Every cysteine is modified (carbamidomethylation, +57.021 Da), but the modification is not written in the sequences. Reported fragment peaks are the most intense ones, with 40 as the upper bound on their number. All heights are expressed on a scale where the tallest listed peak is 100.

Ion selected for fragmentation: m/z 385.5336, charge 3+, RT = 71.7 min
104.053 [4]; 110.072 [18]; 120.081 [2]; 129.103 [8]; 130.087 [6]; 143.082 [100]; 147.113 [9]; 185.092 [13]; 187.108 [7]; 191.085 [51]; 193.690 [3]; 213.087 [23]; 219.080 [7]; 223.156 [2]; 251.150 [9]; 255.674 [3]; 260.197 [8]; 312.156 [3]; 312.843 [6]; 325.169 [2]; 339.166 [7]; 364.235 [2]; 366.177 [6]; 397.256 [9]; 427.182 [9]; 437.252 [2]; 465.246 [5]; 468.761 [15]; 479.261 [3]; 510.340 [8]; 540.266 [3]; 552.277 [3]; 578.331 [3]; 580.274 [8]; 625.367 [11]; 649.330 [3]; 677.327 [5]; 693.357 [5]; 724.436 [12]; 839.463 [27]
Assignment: SMPDVDLHLK
Reliability: confident, 99%
Could also be: -
Monoisotopic mass: 1153.5801 Da
Share of listed intensity explained: 66%
Protein's organism: Homo sapiens
Neutral mass: 1153.579 Da
Assigned peaks:
  191.085 a2
  839.463 y7
  213.087 internal PD
  110.072 imm H
  468.761 y8^2+
  185.092 internal PD-CO
  724.436 y6
  625.367 y5
  251.150 internal LH
  427.182 internal PDVD
  147.113 y1
  397.256 y3
  510.340 y4
  129.103 y1-H2O
  260.197 y2
  219.080 b2
  312.843 y8^3+
  130.087 y1-NH3
  366.177 internal DLH
  677.327 internal PDVDLH
  465.246 internal VDLH
  104.053 imm M
  540.266 internal PDVDL
  312.156 internal PDV
  255.674 y4^2+
  479.261 internal DLHL
  223.156 internal LH-CO
  364.235 internal LHL

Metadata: Sample: Homo sapiens. Sample conditions: material: saliva; clinical group: healthy; fraction: 4. The peptide ions were fragmented by HCD.